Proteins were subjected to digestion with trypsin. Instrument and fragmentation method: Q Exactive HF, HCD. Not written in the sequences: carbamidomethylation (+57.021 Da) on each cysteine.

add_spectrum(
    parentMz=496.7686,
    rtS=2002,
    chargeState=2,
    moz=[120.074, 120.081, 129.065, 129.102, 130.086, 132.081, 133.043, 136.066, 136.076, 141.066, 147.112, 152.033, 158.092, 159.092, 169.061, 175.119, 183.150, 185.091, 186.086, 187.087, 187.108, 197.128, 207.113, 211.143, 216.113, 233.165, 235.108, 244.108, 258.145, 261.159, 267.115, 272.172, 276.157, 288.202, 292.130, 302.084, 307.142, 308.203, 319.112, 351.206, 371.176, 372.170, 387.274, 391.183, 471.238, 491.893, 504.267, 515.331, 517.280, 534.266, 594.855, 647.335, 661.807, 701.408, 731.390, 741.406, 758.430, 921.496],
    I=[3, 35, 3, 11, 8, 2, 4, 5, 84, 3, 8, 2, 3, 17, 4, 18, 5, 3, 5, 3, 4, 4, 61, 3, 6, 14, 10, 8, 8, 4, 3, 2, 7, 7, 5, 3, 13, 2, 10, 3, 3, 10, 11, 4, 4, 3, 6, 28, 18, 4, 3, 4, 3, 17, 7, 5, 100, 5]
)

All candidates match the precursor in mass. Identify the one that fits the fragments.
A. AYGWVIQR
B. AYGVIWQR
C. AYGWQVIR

The answer is C. Counting the matched b and y ions gives 8 for A, 7 for B and 10 for C.

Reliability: firm
Peak assignments: 175.12 = y(1), 288.20 = y(2), 387.27 = y(3), 515.33 = y(4), 701.41 = y(5), 351.21 = y(5)²⁺, 758.43 = y(6), 921.50 = y(7), 235.11 = b(2), 292.13 = b(3), 158.09 = y(1)-NH3, 741.41 = y(6)-NH3, 207.11 = a(2), 216.11 = GW-CO internal, 244.11 = GW internal, 372.17 = GWQ internal, 471.24 = GWQV internal, 136.08 = immonium Y, 159.09 = immonium W